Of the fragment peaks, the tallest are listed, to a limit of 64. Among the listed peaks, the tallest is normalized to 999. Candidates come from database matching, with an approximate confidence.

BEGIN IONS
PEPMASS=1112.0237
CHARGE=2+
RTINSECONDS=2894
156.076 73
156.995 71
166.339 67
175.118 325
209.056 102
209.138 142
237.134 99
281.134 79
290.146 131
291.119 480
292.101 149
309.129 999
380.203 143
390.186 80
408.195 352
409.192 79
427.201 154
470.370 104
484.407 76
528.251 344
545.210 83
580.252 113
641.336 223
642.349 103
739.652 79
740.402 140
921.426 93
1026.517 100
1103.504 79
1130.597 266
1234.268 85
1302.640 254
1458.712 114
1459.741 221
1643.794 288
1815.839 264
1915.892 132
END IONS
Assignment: GNHVGDGQGVGDNIYVITHDR (high, 95%)
Molecular formula: C93H143N31O33 | Explained intensity: 84% | Backbone bonds with an ion: 13 of 20 | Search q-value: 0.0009 | Protein's organism: Nitrospira moscoviensis | Measured neutral mass: 2222.033 Da
Fragment matches:
175.118 y1
290.146 y2
427.201 y3
528.251 y4
641.336 y5
740.402 y6
1130.597 y9
1302.640 y11
1458.712 y13
1643.794 y15
1815.839 y17
1026.517 y19++
309.129 b3
408.195 b4
580.252 b6
921.426 b10
409.192 y3-H2O
291.119 b3-H2O
292.101 b3-NH3
390.186 b4-H2O
1915.892 b19-H2O
281.134 a3
380.203 a4
1103.504 precursor-NH3++
209.138 HV-CO internal
237.134 HV internal

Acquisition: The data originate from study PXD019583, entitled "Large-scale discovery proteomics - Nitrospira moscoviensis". The sample material stems from Nitrospira moscoviensis. Sample conditions: run type: fraction series; strain: M-1; genome: NZ_CP011801.1; material: cells; medium: NOB mineral salts medium with nitrite; setting: membrane bioreactor, steady state; extract: soluble protein fraction, high pH reversed-phase fractionated; fraction: high pH fraction 3. Proteins were cut into peptides with trypsin. Analysis was carried out on Q Exactive.